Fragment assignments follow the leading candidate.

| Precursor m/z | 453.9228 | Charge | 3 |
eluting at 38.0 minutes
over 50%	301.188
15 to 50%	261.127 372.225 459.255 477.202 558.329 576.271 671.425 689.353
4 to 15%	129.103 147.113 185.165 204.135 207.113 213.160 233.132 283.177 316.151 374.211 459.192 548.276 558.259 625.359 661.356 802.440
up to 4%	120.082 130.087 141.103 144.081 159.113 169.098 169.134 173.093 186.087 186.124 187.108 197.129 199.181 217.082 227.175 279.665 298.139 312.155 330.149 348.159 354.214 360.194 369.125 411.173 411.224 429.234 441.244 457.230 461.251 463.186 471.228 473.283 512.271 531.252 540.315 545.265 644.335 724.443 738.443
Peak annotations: y3 (301.188), y5 (459.255), y6 (558.329), b5 (576.271), b2 (261.127), b6 (689.353), y4 (372.225), b4 (477.202), y2 (204.135), a2 (233.132), b4-H2O (459.192), b6-CH4SO (625.359), a5 (548.276), int(VL-CO) (185.165), y3-H2O (283.177), y1 (147.113), int(SEV) (316.151), y1-H2O (129.103), a6 (661.356), b5-H2O (558.259), int(VL) (213.160), b7 (802.440), int(SE) (217.082), b3 (348.159), b5-CH4SO (512.271), int(LSEV) (429.234), y1-NH3 (130.087), b3-H2O (330.149), b7-CH4SO (738.443), int(AP) (169.098), y4-H2O (354.214), y6++ (279.665), int(LL-CO) (199.181), y2-NH3 (187.108), y2-H2O (186.124), int(AP-CO) (141.103), y6-H2O (540.315), y5-H2O (441.244), int(LL) (227.175), b2-CH4SO (197.129), int(SEV-H2O) (298.139)
Best match: M[+15.9949]LSEVLLVSAPGK (firm)
PTMs: oxidation on M1
Chemical formula: C60H106N14O19S
Monoisotopic mass: 1358.7479 Da
Mass error: -1.0 ppm
Intensity explained: 86%
Cleavages seen: 11 of 12
Taxon: Homo sapiens
Observed mass: 1358.747 Da
Residues whose order the peaks leave open: M1-L2

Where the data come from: Sample from Homo sapiens. Proteolytic enzyme: trypsin. Which fragmentation method? HCD.